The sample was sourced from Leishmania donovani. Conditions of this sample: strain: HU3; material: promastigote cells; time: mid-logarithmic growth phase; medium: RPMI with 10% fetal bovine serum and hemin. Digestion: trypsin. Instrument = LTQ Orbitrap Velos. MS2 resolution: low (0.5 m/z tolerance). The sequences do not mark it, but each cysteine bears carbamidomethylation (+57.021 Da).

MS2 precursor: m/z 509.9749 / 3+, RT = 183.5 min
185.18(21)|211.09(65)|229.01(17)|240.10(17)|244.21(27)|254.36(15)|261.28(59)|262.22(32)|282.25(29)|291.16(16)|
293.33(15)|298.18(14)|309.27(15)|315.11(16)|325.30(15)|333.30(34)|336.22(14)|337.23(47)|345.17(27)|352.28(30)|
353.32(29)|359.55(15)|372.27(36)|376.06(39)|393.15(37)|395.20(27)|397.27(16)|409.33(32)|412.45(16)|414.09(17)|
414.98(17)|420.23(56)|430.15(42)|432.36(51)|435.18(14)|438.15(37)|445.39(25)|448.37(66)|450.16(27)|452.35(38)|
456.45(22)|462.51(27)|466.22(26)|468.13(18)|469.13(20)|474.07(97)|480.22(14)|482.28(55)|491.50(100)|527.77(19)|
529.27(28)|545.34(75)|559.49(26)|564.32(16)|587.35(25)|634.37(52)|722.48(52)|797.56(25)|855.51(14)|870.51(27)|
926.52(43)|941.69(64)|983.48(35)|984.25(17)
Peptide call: FLAAAIPLWIVASR (99%)
PTMs: none
Formula: C75H118N18O16
Calculated mass: 1526.8973 Da
Precursor mass error: +3.6 ppm
Intensity explained: 23%
Backbone bonds with an ion: 7 of 13
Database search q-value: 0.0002
Interpreted peaks: 545.34 y5, 941.69 y8, 261.28 b2, 634.37 y12^2+ or b12^2+, 432.36 y4, 983.48 b9, 333.30 y3, 244.21 y2-H2O or b2-NH3, 797.56 b8, 587.35 b6, 527.77 y9^2+